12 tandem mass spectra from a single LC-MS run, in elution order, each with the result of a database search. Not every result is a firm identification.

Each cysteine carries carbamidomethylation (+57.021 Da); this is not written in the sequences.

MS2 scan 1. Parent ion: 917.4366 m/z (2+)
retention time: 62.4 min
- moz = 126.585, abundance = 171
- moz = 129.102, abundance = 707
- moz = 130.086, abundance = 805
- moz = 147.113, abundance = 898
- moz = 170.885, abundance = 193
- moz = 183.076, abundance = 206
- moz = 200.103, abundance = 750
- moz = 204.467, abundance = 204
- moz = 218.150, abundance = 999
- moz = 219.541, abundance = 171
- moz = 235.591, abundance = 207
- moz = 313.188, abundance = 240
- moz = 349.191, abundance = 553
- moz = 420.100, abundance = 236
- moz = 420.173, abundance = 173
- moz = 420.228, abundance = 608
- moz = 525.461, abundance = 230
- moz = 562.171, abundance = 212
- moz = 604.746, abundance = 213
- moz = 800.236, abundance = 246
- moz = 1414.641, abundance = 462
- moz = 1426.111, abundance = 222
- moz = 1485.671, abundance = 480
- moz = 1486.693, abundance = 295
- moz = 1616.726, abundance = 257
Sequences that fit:
#1 AQLEAERQTEEEAMAK	0.90
Mods: none
Chemical formula: C74H124N22O30S
Bonds covered: 6 of 15
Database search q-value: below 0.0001
Peak identities:
147.113  y1
218.150  y2
349.191  y3
420.228  y4
200.103  b2
313.188  b3
1414.641  b12
1485.671  b13
1616.726  b14
129.102  y1-H2O
130.086  y1-NH3
183.076  b2-NH3

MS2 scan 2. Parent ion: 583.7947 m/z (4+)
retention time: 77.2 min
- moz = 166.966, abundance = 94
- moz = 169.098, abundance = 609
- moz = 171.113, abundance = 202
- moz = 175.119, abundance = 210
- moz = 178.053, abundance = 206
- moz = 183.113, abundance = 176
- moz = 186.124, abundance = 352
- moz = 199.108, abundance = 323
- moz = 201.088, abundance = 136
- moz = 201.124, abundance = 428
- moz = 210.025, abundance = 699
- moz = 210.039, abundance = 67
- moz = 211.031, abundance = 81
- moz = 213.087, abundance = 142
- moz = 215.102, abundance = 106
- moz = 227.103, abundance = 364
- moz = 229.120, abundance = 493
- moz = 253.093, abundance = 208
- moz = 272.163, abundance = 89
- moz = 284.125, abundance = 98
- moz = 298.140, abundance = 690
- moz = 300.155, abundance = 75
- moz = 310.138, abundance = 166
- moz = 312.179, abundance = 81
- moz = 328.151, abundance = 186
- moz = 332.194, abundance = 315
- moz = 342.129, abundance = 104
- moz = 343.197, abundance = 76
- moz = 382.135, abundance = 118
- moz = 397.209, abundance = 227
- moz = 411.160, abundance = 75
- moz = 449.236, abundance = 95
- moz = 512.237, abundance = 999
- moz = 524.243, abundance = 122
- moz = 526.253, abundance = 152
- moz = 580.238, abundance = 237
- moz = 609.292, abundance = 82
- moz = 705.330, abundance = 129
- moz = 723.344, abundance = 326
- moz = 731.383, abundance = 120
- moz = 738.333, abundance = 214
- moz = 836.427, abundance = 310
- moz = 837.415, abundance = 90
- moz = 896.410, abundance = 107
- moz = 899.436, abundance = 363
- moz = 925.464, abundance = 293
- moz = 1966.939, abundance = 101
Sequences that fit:
#1 IDPAEVDPETGIAVGHGRADGQK	0.90
Mods: none
Chemical formula: C98H158N30O36
Bonds covered: 6 of 22
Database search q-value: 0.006
Peak identities:
332.194  y3
731.383  y7
925.464  y9
229.120  b2
397.209  b4
526.253  b5
201.124  a2
272.163  internal TGI
284.125  internal DPA
298.140  internal PAE
300.155  internal AEV
310.138  internal PET-H2O
328.151  internal PET
342.129  internal DPE
343.197  internal TGIA
512.237  internal PAEVD
609.292  internal PAEVDP

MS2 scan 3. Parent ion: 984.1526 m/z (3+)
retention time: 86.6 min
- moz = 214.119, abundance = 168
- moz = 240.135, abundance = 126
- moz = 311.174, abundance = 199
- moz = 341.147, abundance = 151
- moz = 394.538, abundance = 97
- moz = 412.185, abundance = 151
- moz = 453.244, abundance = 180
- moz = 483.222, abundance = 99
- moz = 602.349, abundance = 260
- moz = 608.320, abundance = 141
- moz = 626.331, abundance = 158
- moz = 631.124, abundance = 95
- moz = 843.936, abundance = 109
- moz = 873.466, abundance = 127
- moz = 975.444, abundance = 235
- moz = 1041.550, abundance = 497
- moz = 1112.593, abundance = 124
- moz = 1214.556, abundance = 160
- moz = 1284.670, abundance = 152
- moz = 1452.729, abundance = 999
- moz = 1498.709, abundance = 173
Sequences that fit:
#1 GLGGGGGAVMM[+15.9949]APAAAAAAPAGDAPAAEAPKTEK	0.40
#2 GLGGGGGAVM[+15.9949]MAPAAAAAAPAGDAPAAEAPKTEK	0.20
The site of the modification is ambiguous.
Peak identities under the best match:
602.349  y5
873.466  y8
1041.550  y10
1112.593  y11
1452.729  y15
626.331  b9
975.444  b12
1214.556  b15
1498.709  b19
608.320  b9-H2O
214.119  internal AAA
240.135  internal APA
341.147  internal PAGD
412.185  internal PAGDA
453.244  internal PAAAAA

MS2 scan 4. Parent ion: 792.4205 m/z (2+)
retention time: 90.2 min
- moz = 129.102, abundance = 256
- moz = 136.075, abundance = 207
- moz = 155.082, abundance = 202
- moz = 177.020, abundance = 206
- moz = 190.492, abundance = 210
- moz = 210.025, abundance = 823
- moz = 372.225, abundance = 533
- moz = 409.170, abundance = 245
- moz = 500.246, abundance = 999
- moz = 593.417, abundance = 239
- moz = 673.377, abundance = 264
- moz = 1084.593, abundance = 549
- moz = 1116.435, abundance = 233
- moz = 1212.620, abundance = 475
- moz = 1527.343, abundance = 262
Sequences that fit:
#1 DRLDPWKGPFPQK	0.90
Mods: none
Chemical formula: C74H110N20O19
Bonds covered: 3 of 12
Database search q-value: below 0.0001
Peak identities:
372.225  y3
673.377  y6
1084.593  y9
500.246  b4
1212.620  b10
129.102  y1-H2O
155.082  internal GP

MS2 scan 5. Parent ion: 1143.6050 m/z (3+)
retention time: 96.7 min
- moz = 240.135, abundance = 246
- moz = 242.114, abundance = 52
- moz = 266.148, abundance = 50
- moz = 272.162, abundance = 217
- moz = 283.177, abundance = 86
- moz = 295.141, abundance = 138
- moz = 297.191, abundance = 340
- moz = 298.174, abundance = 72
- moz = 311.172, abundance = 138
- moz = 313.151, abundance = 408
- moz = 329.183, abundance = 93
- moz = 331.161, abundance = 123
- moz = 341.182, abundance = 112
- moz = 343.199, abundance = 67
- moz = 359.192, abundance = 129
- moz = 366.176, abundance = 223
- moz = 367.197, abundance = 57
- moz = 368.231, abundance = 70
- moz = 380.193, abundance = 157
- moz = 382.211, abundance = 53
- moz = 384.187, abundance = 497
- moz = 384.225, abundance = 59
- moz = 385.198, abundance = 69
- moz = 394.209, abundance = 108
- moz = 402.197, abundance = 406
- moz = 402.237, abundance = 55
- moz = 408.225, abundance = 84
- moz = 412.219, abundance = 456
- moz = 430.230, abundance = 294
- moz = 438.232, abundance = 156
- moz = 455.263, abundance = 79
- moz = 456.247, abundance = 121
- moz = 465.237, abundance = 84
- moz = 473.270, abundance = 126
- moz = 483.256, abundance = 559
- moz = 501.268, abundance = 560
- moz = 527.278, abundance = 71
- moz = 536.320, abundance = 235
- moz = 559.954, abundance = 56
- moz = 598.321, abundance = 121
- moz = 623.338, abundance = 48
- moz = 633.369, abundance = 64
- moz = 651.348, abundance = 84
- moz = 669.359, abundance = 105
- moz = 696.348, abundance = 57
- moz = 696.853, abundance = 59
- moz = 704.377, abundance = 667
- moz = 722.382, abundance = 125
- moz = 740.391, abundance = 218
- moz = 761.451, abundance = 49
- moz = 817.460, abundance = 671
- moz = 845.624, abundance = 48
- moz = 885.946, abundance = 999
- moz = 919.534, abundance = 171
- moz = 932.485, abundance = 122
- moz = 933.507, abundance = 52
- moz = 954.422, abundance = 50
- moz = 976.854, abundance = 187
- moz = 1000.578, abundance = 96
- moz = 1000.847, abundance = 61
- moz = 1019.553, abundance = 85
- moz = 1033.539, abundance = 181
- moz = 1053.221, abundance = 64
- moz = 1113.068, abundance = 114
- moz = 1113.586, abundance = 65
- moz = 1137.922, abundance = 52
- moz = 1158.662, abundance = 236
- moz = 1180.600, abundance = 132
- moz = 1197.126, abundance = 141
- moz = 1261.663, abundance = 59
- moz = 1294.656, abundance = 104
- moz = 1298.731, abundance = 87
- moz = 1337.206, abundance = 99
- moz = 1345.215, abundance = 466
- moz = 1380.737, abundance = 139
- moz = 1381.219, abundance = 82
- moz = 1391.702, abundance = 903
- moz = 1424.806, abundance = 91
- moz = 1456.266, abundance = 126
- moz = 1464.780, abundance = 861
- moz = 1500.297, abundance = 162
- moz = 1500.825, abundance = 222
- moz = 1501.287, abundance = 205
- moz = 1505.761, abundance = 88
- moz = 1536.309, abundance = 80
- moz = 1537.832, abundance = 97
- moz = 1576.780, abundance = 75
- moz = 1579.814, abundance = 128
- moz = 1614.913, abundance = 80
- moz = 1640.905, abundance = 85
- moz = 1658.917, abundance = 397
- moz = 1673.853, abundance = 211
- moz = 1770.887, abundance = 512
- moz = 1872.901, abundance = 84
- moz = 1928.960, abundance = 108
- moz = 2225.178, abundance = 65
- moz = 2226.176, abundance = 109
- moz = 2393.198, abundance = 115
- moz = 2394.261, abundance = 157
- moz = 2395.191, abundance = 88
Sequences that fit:
#1 TAVSAAPAAPAKPAPAKGTPPANPNFTDIPVTTMR	0.99
Mods: none
Chemical formula: C152H246N42O46S
Bonds covered: 21 of 34
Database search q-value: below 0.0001
Peak identities:
704.377  y6
817.460  y7
932.485  y8
1033.539  y9
1180.600  y10
1294.656  y11
1391.702  y12
696.348  y12^2
1505.761  y13
1576.780  y14
1673.853  y15
1770.887  y16
885.946  y16^2
1928.960  y18
2225.178  y21
1113.068  y21^2
2393.198  y23
1197.126  y23^2
1345.215  y26^2
1380.737  y27^2
1464.780  y29^2
1500.297  y30^2
1053.221  y32^3
272.162  b3
359.192  b4
430.230  b5
501.268  b6
598.321  b7
669.359  b8
740.391  b9
1500.825  b17
1658.917  b19
1019.553  b23^2
1456.266  y29-NH3^2
341.182  b4-H2O
412.219  b5-H2O
483.256  b6-H2O
651.348  b8-H2O
722.382  b9-H2O
1640.905  b19-H2O
402.237  a5
473.270  a6
1137.922  p-NH3^3
240.135  internal AAP
266.148  internal PAP
297.191  internal PAK
298.174  internal PVT
311.172  internal AAPA
329.183  internal AVSA
367.197  internal TPPA
368.231  internal APAK
380.193  internal PPAN
384.225  internal KGTP
408.225  internal PAAPA
455.263  internal PAKGT
536.320  internal PAAPAK
696.853  y12^2 13C
2226.176  y21 13C

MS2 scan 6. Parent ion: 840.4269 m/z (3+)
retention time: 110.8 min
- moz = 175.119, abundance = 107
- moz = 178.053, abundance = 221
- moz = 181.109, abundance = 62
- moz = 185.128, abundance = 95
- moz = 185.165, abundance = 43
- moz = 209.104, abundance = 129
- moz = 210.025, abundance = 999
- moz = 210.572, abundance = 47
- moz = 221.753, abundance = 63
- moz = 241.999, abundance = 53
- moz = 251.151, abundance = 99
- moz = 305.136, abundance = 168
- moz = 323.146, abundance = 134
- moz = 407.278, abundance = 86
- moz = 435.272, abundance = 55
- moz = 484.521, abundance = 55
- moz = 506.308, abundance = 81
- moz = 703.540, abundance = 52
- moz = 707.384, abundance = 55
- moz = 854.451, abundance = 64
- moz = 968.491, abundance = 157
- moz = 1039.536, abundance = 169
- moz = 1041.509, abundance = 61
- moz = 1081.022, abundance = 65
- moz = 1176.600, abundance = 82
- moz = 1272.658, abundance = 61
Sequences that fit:
#1 ALLHATHLYHDAHANFAQYGLR	0.90
Mods: none
Chemical formula: C115H167N35O30
Bonds covered: 10 of 21
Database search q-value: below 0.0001
Peak identities:
175.119  y1
707.384  y6
854.451  y7
968.491  y8
1039.536  y9
1176.600  y10
185.128  b2
435.272  b4
506.308  b5
1272.658  b11
407.278  a4
323.146  internal HAN

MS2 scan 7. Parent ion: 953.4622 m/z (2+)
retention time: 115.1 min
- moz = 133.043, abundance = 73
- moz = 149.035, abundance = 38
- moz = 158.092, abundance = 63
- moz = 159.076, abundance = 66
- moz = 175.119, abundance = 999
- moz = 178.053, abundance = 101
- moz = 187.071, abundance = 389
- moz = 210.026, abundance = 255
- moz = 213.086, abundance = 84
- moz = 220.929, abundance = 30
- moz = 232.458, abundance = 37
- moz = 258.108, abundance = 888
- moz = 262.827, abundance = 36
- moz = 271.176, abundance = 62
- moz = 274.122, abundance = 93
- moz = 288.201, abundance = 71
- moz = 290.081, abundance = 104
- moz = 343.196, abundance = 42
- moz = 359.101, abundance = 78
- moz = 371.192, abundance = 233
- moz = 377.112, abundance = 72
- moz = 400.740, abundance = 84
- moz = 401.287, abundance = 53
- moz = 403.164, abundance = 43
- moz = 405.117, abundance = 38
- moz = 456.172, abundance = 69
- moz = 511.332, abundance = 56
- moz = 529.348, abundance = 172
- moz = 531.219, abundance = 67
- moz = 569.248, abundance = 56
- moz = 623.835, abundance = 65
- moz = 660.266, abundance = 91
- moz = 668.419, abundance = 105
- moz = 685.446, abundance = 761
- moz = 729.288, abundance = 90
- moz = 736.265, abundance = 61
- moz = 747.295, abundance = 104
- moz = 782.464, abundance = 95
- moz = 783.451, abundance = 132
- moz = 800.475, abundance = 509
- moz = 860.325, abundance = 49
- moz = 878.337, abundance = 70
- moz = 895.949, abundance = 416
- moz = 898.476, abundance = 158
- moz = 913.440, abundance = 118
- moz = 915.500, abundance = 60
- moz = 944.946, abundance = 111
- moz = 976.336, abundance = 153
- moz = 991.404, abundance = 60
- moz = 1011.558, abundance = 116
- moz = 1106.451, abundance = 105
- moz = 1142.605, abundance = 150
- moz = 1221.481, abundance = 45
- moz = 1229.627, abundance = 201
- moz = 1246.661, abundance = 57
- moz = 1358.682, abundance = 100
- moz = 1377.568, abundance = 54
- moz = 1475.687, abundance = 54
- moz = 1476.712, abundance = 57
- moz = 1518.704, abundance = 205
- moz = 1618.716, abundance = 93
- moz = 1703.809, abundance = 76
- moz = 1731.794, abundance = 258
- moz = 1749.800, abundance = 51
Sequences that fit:
#1 DAALCESMLDDRQLLR	0.99
Mods: only the fixed ones
Chemical formula: C77H132N24O28S2
Bonds covered: 15 of 15
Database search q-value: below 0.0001
Peak identities:
175.119  y1
288.201  y2
401.287  y3
529.348  y4
685.446  y5
800.475  y6
915.500  y7
1246.661  y10
623.835  y10^2
895.949  y15^2
187.071  b2
258.108  b3
371.192  b4
531.219  b5
660.266  b6
747.295  b7
878.337  b8
1106.451  b10
1221.481  b11
1377.568  b12
1618.716  b14
1731.794  b15
158.092  y1-NH3
271.176  y2-NH3
511.332  y4-H2O
668.419  y5-NH3
782.464  y6-H2O
783.451  y6-NH3
898.476  y7-NH3
1011.558  y8-NH3
1142.605  y9-NH3
1229.627  y10-NH3
1358.682  y11-NH3
1518.704  y12-NH3
729.288  b7-H2O
860.325  b8-H2O
159.076  a2
343.196  a4
1703.809  a15
944.946  p-NH3^2
274.122  internal LC
290.081  internal CE
359.101  internal CES-H2O
377.112  internal CES
403.164  internal LCE
133.043  imm. C(cam)

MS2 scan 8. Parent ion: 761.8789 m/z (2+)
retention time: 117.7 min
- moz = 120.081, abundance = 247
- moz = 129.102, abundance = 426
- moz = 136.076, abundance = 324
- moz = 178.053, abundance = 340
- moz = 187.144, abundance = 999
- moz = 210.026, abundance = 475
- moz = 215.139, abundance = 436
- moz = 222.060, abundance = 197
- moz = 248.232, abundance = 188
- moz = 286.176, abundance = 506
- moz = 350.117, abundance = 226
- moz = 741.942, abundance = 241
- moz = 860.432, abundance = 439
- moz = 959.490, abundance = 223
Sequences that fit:
#1 TIAMM[+15.9949]VIDAADVEK	0.70
#2 TIAM[+15.9949]MVIDAADVEK	0.20
The site of the modification is ambiguous.
Peak identities under the best match:
860.432  y8
959.490  y9
215.139  b2
286.176  b3
129.102  y1-H2O
187.144  a2

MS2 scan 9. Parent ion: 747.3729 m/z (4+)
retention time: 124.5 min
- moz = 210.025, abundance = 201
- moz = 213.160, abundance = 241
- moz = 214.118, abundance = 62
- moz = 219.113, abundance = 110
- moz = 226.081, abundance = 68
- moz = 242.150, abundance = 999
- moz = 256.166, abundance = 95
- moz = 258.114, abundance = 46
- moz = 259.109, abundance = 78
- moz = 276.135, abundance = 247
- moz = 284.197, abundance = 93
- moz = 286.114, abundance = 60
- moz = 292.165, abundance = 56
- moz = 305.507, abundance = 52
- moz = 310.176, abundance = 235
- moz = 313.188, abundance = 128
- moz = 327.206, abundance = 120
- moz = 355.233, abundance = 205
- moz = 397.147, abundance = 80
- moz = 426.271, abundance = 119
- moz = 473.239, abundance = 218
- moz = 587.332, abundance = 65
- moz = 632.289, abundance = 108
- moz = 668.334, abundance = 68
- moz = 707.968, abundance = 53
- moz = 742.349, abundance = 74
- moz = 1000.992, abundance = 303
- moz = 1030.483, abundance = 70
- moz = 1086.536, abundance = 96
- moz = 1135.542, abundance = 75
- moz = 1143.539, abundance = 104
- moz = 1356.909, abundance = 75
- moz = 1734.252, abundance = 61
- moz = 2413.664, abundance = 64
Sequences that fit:
#1 AAVLAFQNGNPPERFDTKEEWLYYK	0.90
Mods: none
Chemical formula: C139H200N34O40
Bonds covered: 8 of 24
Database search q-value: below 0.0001
Peak identities:
310.176  y2
473.239  y3
1030.483  y7
1000.992  y15^2
1143.539  y18^2
242.150  b3
355.233  b4
426.271  b5
292.165  y2-H2O
213.160  internal VL
219.113  internal AF
276.135  internal FQ
284.197  internal AVL
286.114  internal NGN
742.349  internal PPERFD

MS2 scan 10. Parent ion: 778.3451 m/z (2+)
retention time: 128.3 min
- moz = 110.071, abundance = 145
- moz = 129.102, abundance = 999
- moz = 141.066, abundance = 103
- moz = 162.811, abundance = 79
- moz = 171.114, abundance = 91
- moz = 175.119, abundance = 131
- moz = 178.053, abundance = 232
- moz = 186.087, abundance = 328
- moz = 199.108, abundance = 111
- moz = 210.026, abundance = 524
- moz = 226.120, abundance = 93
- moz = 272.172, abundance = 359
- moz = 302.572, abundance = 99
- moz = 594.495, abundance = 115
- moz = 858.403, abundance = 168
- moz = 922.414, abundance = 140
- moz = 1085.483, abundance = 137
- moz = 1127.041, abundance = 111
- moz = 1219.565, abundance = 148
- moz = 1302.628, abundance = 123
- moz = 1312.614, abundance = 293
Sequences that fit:
#1 ANSPTYWM[+15.9949]WMPR	0.70
#2 ANSPTYWMWM[+15.9949]PR	0.20
The site of the modification is ambiguous.
Peak identities under the best match:
175.119  y1
272.172  y2
922.414  y6
1085.483  y7
186.087  b2

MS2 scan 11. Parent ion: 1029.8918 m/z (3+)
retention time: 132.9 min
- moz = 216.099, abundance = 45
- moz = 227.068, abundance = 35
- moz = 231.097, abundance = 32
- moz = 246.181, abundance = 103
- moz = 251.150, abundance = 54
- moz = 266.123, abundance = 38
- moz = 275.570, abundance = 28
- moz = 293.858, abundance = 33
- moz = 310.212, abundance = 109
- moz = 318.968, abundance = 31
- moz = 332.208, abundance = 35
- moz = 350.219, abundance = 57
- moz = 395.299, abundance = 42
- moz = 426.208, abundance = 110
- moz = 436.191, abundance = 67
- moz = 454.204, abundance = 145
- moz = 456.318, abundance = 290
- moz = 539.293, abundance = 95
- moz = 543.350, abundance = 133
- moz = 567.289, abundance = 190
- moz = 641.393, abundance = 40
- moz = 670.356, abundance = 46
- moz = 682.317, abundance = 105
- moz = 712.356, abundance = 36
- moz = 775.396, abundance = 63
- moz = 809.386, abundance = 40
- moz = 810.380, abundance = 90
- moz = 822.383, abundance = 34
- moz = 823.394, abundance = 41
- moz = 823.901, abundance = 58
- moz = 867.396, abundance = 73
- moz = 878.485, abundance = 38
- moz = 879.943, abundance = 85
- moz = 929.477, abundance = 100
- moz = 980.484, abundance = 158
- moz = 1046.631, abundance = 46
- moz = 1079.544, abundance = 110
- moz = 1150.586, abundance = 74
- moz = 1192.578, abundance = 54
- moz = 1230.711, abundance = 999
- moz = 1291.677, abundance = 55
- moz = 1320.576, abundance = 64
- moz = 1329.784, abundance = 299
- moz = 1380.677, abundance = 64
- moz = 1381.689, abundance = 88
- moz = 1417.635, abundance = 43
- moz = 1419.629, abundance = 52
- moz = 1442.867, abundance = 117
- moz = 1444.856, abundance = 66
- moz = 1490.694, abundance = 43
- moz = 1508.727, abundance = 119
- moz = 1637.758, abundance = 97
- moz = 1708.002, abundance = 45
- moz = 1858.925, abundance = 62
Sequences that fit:
#1 GASTHLDQGIVATEQHLVPSAFATLSPIVK	0.99
Mods: none
Chemical formula: C138H223N37O43
Bonds covered: 18 of 29
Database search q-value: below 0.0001
Peak identities:
246.181  y2
456.318  y4
543.350  y5
1046.631  y10
1230.711  y12
1329.784  y13
1442.867  y14
216.099  b3
454.204  b5
567.289  b6
682.317  b7
810.380  b8
867.396  b9
980.484  b10
1079.544  b11
1150.586  b12
1380.677  b14
1508.727  b15
823.394  b16^2
879.943  b17^2
929.477  b18^2
436.191  b5-H2O
426.208  a5
539.293  a6
231.097  internal TE
251.150  internal HL
266.123  internal QH
310.212  internal LVP
350.219  internal HLV
823.901  b16^2 13C
1381.689  b14 13C

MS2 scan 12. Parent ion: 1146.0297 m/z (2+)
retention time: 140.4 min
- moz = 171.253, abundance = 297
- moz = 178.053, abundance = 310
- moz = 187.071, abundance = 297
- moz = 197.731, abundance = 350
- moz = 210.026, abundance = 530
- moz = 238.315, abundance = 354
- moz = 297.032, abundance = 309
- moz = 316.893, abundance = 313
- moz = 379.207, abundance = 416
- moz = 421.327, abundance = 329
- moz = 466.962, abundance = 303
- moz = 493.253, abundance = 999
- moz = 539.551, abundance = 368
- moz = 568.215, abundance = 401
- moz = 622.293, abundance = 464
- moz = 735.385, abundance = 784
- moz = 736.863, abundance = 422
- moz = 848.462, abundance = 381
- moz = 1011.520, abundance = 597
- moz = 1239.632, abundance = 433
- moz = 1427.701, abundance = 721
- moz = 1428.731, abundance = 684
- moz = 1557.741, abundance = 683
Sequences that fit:
#1 FAGESNEESTLDYLLENFGR	0.90
Mods: none
Chemical formula: C100H147N25O37
Bonds covered: 8 of 19
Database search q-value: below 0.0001
Peak identities:
379.207  y3
493.253  y4
622.293  y5
735.385  y6
848.462  y7
1011.520  y8
1239.632  y10
1427.701  y12
187.071  internal GE

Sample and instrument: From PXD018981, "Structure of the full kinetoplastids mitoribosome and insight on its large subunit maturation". The study's record names Leishmania tarentolae and Trypanosoma cruzi cruzi. Proteins precipitated in cold ammonium acetate/methanol, digested with trypsin, analysed by nanoLC-MS/MS on a Q Exactive Plus with EASY-nanoLC 1000, label-free. The protease used was trypsin.